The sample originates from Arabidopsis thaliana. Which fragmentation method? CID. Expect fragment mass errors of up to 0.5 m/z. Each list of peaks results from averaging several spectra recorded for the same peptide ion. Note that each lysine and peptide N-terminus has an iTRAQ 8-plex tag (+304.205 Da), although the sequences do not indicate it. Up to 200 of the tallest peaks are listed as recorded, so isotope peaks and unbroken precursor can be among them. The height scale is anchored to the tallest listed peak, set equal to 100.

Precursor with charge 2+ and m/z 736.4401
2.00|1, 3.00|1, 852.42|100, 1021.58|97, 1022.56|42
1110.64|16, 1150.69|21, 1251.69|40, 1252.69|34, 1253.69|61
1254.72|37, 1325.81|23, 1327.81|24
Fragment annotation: [(1110.64, "y8"), (1021.58, "b8"), (1022.56, "b8 iso1")]
First choice: GGLFGDGIK
Match probability: 90%
PTMs: only the fixed ones
Matched intensity: 31%
From protein: Probable phospholipid hydroperoxide glutathione peroxidase 6, mitochondrial (GPX6, O48646)
Order not shown by the fragments: G2-I8